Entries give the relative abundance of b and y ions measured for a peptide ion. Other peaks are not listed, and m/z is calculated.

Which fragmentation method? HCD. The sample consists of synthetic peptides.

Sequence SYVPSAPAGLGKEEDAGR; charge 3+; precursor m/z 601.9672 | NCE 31
175.119; 2% y1
232.140; 1% y2
251.103; 70% b2
303.178; 17% y3
350.171; 8% b3
418.204; 3% y4
431.207; 1% y8++
516.259; 4% y10++
547.247; 3% y5
551.778; 3% y11++
600.304; 62% y12++
635.823; 25% y13++
676.290; 7% y6
679.339; 22% y14++
727.865; 100% y15++
777.400; 7% y16++
804.385; 3% y7
861.406; 15% y8
974.490; 3% y9
1031.512; 7% y10
1102.549; 4% y11
1199.601; 13% y12
1357.671; 1% y14

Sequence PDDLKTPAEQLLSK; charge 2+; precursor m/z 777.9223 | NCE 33
147.113; 15% y1
213.087; 13% b2
234.145; 28% y2
328.114; 100% b3
347.229; 14% y3
441.198; 26% b4
460.313; 9% y4
484.240; 3% b9++
548.269; 15% b10++
557.827; 2% y10++
569.293; 13% b5
588.372; 6% y5
604.812; 4% b11++
670.341; 16% b6
671.882; 3% y12++
717.414; 3% y6
729.396; 3% y13++
788.451; 4% y7
838.430; 2% b8
885.504; 48% y8
967.473; 4% b9
986.552; 29% y9
1095.532; 5% b10
1114.647; 13% y10
1208.616; 5% b11
1227.731; 3% y11
1321.700; 2% b12
1342.758; 1% y12

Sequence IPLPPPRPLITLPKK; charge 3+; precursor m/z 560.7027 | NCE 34
147.113; 7% y1
211.144; 30% b2
275.208; 2% y2
324.228; 4% b3
372.261; 18% y3
485.345; 1% y4
581.887; 7% y10++
615.386; 3% b6
630.414; 27% y11++
678.940; 100% y12++
735.482; 14% y13++
771.488; 2% b7
784.008; 7% y14++
909.613; 1% y8
1162.767; 2% y10
1195.756; 2% b11
1259.820; 3% y11
1356.873; 1% y12

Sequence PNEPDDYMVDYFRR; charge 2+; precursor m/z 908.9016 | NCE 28
175.119; 39% y1
212.103; 22% b2
331.220; 2% y2
341.146; 53% b3
478.288; 3% y3
553.225; 27% b5
575.279; 44% y8++
632.793; 66% y9++
641.352; 100% y4
668.252; 73% b6
738.832; 95% y11++
756.379; 9% y5
803.354; 7% y12++
831.316; 6% b7
855.447; 3% y6
860.375; 13% y13++
962.356; 4% b8
1061.424; 5% b9
1149.551; 57% y8
1176.451; 42% b10
1264.578; 19% y9
1379.605; 3% y10
1476.658; 8% y11
1642.684; 12% b13

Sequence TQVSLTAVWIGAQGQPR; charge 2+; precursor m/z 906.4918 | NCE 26
230.114; 71% b2
272.172; 57% y2
329.182; 43% b3
656.347; 29% y6
713.369; 100% y7
800.451; 29% b8
826.453; 57% y8
1012.532; 100% y9
1111.601; 29% y10
1182.638; 29% y11
1283.686; 29% y12